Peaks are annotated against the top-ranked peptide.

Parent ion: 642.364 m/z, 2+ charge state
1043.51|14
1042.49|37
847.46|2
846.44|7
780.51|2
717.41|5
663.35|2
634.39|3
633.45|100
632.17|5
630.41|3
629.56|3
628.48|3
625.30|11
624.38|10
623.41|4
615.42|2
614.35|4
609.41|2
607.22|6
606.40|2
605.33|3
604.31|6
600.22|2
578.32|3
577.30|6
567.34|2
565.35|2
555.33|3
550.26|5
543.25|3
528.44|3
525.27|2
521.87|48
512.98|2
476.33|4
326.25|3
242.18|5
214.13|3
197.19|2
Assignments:
214.13  a2
242.18  b2
476.33  y4
521.87  y9++
550.26  b5-NH3
567.34  b5
604.31  y5
633.45  precursor-H2O++
663.35  b6-NH3
717.41  y6
780.51  a7
846.44  y7
847.46  y7 isotope
1042.49  y9
1043.51  y9 isotope
Likeliest peptide: QIPVEIQSIEK
Conf.: secure, 99%
Lower-ranked matches: none
Mods: none
Explained intensity: 73%
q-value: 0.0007

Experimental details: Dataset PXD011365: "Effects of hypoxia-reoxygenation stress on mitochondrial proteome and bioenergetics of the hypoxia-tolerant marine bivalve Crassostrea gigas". Sample organism: Magallana gigas. Sample conditions: material: gill mitochondria; extract: phosphoprotein-enriched mitochondrial proteins. Digest: trypsin. MS2 resolution: low (0.5 m/z tolerance).